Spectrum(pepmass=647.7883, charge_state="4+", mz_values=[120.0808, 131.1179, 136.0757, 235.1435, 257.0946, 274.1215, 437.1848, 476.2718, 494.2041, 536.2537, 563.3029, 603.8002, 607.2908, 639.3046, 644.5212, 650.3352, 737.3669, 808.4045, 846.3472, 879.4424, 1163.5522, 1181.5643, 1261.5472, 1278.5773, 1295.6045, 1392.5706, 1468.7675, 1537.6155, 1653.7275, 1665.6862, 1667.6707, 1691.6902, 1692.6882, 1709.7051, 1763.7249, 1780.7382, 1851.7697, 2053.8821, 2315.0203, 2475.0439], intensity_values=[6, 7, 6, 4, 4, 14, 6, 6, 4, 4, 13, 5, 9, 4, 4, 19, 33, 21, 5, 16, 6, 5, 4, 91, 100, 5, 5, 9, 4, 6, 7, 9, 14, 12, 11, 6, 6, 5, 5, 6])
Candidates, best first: {"LC[Carbamidomethyl]YVALDFEQEMATAASSSSLEK plus a potassium ion in place of a proton (+37.956 Da), site not determined": "90%"}
Precursor neutral mass: 2587.124 Da
Annotation:
- 737.37: y7
- 808.40: y8
- 650.34: y6
- 879.44: y9
- 1692.69: b14-H2O iso1
- 274.12: b2
- 563.30: y5
- 1709.71: b14
- 607.29: b5
- 1537.62: b12
- 1691.69: b14-H2O
- 136.08: Y immonium
- 1780.74: b15
- 1851.77: b16
- 2475.04: y22
- 120.08: F immonium
- 437.18: b3
- 476.27: y4
- 2315.02: y21
- 536.25: b4
- 494.20: internal-C[Carbamidomethyl]YVA

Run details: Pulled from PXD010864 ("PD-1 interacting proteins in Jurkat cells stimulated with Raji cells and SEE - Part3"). Biological source: Homo sapiens. Protease: trypsin. Acquisition instrument: Orbitrap Fusion Lumos. These are deconvoluted peaks, so an ion of higher charge, the precursor included, can appear at its 1+ m/z.